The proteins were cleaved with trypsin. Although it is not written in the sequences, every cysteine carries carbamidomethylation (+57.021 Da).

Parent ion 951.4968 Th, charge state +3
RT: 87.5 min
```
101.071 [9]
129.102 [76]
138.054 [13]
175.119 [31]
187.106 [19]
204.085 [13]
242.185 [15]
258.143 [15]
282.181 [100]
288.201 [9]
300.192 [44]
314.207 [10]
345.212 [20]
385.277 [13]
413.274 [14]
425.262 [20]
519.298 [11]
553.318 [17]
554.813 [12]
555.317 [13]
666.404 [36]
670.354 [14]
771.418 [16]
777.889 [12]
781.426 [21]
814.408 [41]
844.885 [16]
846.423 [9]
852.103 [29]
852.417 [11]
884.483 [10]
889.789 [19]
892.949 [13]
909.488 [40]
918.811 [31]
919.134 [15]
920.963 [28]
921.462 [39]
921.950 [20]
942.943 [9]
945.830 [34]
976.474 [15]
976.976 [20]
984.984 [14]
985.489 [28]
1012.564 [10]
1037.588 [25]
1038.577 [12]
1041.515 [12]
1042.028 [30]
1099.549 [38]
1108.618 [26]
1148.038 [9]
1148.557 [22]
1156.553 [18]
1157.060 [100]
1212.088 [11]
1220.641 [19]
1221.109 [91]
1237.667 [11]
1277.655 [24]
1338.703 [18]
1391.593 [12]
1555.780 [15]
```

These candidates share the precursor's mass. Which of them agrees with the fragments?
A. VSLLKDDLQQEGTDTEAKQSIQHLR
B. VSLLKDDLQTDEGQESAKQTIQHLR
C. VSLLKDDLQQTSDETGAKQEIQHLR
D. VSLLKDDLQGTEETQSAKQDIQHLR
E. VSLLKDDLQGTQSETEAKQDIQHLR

Answer: E, VSLLKDDLQGTQSETEAKQDIQHLR.

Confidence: 0.99
Annotation: [(175.12, "y1 +R"), (288.20, "y2 +L"), (425.26, "y3 +H"), (553.32, "y4 +Q"), (666.40, "y5 +I"), (781.43, "y6 +D"), (909.49, "y7 +Q"), (1037.59, "y8 +K"), (519.30, "y8^2"), (1108.62, "y9 +A"), (554.81, "y9^2"), (1237.67, "y10 +E"), (1338.70, "y11 +T"), (777.89, "y13^2 +SE"), (920.96, "y16^2 +GTQ"), (984.98, "y17^2 +Q"), (1041.52, "y18^2 +L"), (1156.55, "y20^2 +DD"), (187.11, "b2 +VS"), (300.19, "b3 +L"), (413.27, "b4 +L"), (771.42, "b7 +KDD"), (1012.56, "b9 +LQ"), (1220.64, "y10-17"), (976.47, "y17-17^2"), (1148.04, "y20-17^2"), (1212.09, "y21-17^2"), (282.18, "b3-18"), (385.28, "a4"), (945.83, "precursor-17^3"), (242.19, "int(LK)"), (314.21, "int(SLL)"), (101.07, "immonium Q"), (555.32, "y9^2 M+1"), (921.46, "y16^2 M+1"), (976.98, "y17-17^2 M+1"), (985.49, "y17^2 M+1")]